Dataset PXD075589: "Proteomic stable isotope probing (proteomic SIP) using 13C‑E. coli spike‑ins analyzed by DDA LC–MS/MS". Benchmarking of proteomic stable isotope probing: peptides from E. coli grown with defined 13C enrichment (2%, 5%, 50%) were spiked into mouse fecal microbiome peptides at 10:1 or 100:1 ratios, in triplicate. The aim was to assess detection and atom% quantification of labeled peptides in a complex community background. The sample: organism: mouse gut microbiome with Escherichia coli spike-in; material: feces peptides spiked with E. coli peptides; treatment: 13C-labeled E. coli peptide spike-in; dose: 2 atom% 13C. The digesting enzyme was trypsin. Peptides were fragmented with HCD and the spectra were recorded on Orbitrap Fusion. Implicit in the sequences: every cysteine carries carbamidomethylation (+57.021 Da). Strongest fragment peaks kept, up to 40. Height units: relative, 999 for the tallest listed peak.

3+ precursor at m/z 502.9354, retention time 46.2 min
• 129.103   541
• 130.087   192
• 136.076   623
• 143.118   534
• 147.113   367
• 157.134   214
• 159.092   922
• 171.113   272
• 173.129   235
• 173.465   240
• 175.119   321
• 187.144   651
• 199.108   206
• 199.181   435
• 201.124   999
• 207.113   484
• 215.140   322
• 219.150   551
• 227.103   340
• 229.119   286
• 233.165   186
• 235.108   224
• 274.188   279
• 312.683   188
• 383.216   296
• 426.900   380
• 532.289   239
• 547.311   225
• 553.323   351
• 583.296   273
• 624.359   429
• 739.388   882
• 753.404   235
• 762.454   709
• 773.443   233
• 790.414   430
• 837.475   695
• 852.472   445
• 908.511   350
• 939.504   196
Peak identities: 175.119 is y1 +R, 274.188 is y2 +V, 583.296 is y5 +GHD, 753.404 is y7 +AV, 852.472 is y8 +V, 939.504 is y9 +S, 426.900 is y12³⁺ +PEI, 229.119 is b2 +DL, 201.124 is a2
Proposed peptide: DLPEISVAVGHDVR
Confidence: very strong
Modified residues: none
Calculated monoisotopic mass: 1505.7838 Da
Cleavages seen: 7 of 13
Likely interfering peptide: FSTGGDKPAIWLDAGIHAR, charge 4, m/z 503.76; its peaks: 235.108 is b2, 383.216 is y3, 553.323 is y5, 624.359 is y6, 739.388 is y7